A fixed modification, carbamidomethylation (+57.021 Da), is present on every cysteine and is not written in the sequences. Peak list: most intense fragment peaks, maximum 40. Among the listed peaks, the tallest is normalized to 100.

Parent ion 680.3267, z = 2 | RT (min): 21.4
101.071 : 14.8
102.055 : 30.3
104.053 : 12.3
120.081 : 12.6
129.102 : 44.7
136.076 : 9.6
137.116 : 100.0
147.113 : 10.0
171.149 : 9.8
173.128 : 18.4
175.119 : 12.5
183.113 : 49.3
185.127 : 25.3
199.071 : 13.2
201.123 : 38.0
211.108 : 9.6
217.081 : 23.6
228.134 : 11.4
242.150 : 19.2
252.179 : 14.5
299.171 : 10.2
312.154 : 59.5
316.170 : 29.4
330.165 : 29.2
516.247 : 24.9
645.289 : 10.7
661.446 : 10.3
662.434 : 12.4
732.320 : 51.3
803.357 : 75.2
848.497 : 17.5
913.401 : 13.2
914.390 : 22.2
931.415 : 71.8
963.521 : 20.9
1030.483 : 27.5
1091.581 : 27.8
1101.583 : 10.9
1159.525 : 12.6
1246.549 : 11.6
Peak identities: 185.127 (y1 +R[+10.0083]); 316.170 (y2 +M); 516.247 (y4 +AE); 645.289 (y5 +E); 732.320 (y6 +S); 803.357 (y7 +A); 931.415 (y8 +Q); 1030.483 (y9 +V); 1159.525 (y10 +E); 1246.549 (y11 +S); 201.123 (b2 +LS); 330.165 (b3 +E); 913.401 (y8-H2O); 914.390 (y8-NH3); 183.113 (b2-H2O); 312.154 (b3-H2O); 173.128 (a2); 199.071 (internal SE-H2O); 217.081 (internal SE); 228.134 (internal VQ); 299.171 (internal VQA); 101.071 (immonium Q); 102.055 (immonium E); 104.053 (immonium M)
Top candidate: LSEVQASEAEMR[+10.0083]
Reliability: near certain
Modified residues: a heavy SILAC label on R12
Cleavages seen: 10 of 11
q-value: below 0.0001
Order not shown by the fragments: A9-E10

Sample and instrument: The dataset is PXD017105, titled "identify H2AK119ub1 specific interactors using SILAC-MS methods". In terms of species, the sample is from Homo sapiens. Proteins were subjected to digestion with trypsin. The spectra come from Q Exactive, and fragmentation was by HCD.